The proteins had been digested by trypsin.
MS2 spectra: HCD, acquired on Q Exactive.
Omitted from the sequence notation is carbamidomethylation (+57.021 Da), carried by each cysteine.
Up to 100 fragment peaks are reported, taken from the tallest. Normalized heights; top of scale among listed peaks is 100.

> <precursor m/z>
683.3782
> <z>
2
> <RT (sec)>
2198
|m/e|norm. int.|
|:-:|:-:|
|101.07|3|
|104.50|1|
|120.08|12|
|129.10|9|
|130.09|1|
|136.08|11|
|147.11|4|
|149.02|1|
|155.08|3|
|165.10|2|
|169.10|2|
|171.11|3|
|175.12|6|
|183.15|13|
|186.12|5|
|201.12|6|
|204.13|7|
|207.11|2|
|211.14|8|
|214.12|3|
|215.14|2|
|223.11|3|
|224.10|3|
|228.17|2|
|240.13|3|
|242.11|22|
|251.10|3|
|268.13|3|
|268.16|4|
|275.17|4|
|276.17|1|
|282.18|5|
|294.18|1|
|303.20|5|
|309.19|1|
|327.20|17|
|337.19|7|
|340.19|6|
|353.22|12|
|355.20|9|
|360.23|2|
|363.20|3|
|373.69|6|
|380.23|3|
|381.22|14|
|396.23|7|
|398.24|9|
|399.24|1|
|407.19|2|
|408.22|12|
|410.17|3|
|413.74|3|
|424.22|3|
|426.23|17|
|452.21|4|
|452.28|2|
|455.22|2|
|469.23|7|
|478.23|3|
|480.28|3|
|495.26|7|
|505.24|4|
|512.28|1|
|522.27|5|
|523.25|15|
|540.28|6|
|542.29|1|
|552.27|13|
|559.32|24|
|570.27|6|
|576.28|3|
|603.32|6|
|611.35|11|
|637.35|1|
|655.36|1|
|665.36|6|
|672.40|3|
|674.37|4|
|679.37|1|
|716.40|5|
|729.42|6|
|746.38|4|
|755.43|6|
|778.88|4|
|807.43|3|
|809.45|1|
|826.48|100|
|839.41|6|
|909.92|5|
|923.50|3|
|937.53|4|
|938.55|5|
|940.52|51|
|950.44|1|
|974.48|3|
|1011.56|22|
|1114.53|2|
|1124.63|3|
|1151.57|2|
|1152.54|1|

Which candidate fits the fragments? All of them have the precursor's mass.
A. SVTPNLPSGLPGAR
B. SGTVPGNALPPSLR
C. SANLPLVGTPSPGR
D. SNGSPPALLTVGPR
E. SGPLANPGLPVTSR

E, peptide SGPLANPGLPVTSR. Matching the b and y ions to the spectrum gives 1 for A, 2 for B, 1 for C, 1 for D and 14 for E.

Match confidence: 99%
Peak labels: GP internal (155.08), GL internal (171.11), y1 (175.12), PL-CO internal (183.15), VT internal (201.12), PL internal (211.14), a3 (214.12), b3-H2O (224.10), b3 (242.11), GPL internal (268.16), PLA internal (282.18), a4 (327.20), b4-H2O (337.19), b4 (355.20), y3 (363.20), PLAN internal (396.23), a5 (398.24), b5-H2O (408.22), y8²⁺ (413.74), b5 (426.23), a6 (512.28), b6-H2O (522.27), b6-NH3 (523.25), b6 (540.28), y5-NH3 (542.29), y5 (559.32), y12²⁺ (611.35), y6 (672.40), precursor-H2O²⁺ (674.37), y7 (729.42), y8-NH3 (809.45), y8 (826.48), y9-NH3 (923.50), y9 (940.52), y10 (1011.56)